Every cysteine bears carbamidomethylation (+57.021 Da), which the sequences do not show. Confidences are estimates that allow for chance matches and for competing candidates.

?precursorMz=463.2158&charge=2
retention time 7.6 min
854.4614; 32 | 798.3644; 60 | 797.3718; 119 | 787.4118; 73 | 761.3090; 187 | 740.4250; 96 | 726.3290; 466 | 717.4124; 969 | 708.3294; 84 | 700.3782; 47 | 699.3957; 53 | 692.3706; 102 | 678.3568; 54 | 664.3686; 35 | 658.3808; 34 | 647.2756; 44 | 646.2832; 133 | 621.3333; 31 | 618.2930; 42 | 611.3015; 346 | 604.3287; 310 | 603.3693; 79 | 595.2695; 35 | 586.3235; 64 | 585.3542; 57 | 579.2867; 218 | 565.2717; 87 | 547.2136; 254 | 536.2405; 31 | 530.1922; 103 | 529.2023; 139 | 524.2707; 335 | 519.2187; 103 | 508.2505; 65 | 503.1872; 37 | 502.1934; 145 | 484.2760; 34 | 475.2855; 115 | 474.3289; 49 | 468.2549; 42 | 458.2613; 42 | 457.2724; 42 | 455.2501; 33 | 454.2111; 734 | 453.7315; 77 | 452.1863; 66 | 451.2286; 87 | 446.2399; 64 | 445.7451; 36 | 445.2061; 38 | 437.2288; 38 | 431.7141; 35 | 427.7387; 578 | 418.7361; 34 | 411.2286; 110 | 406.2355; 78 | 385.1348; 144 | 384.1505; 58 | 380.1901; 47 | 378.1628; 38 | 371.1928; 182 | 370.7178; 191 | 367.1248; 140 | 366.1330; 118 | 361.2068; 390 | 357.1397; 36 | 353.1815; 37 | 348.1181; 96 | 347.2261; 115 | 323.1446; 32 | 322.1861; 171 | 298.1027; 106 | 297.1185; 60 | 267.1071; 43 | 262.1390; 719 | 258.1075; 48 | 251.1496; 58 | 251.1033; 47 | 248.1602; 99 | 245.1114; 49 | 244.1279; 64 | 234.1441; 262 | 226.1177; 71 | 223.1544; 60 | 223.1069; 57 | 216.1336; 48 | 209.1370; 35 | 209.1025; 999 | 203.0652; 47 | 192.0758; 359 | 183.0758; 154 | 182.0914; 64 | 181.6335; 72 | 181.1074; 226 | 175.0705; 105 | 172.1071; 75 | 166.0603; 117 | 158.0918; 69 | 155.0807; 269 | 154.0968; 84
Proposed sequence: QADSYVDK (secure, 99%)
Calculated monoisotopic mass: 924.4189 Da | Explained intensity: 33% | Species: Saccharomyces cerevisiae | Peptide ends: one end was not made by the enzyme | Residues the ladder does not order: D7-K8
Peak annotations: 172.1071 a2; 182.0914 b2-H2O; 183.0758 b2-NH3; 244.1279 y2-H2O; 245.1114 y2-NH3; 262.1390 y2; 297.1185 b3-H2O; 298.1027 b3-NH3; 361.2068 y3; 378.1628 internal-YVD; 384.1505 b4-H2O; 385.1348 b4-NH3; 454.2111 precursor-H2O²⁺; 524.2707 y4; 547.2136 b5-H2O; 611.3015 y5; 646.2832 b6-H2O; 726.3290 y6; 761.3090 b7-H2O; 797.3718 y7

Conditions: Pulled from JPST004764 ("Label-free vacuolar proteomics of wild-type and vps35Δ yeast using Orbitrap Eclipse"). Sample species: Saccharomyces cerevisiae. The sample: strain: BY4741; material: isolated vacuoles; genotype: vps35 deletion; time: stationary phase. Peptides were produced with trypsin as the protease. Which instrument and fragmentation? Orbitrap Eclipse and HCD.